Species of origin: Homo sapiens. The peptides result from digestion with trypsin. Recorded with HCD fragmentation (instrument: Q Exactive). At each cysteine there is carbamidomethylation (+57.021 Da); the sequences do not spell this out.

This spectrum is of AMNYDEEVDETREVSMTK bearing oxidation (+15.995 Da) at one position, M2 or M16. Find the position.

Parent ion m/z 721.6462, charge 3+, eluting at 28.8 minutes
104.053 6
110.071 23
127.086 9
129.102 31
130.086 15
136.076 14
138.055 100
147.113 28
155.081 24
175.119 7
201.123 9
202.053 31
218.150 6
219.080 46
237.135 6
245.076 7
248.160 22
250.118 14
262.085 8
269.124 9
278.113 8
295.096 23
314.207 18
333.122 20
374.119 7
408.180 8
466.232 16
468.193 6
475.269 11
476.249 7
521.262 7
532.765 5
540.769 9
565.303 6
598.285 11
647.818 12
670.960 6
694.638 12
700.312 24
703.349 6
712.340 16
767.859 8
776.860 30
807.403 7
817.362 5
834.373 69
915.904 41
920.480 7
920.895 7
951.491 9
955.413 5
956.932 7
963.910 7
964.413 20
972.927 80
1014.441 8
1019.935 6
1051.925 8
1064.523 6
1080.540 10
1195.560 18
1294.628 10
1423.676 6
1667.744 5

The modification lies on M2, hence AM[Oxidation]NYDEEVDETREVSMTK. M2 fits b2 at 219.080, y14^2 at 834.373 and y16^2 at 972.927; the alternative, M16, fails to.

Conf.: confident
Fragment assignments: y1 at 147.113, y2 at 248.160, y4 at 466.232, y5 at 565.303, y8 at 951.491, y8^2 at 476.249, y9 at 1080.540, y9^2 at 540.769, y10 at 1195.560, y10^2 at 598.285, y11 at 1294.628, y11^2 at 647.818, y12 at 1423.676, y12^2 at 712.340, y13^2 at 776.860, y14 at 1667.744, y14^2 at 834.373, y15^2 at 915.904, y16^2 at 972.927, b2 at 219.080, b3 at 333.122, y1-H2O at 129.102, y1-NH3 at 130.086, y13-H2O^2 at 767.859, y16-NH3^2 at 964.413, b2-CH4SO at 155.081, b3-CH4SO at 269.124, parent-CH4SO^3 at 700.312, DE internal at 245.076, NY-CO internal at 250.118, M[Oxidation]N internal at 262.085, NY internal at 278.113, DEE internal at 374.119, immonium M at 104.053, immonium Y at 136.076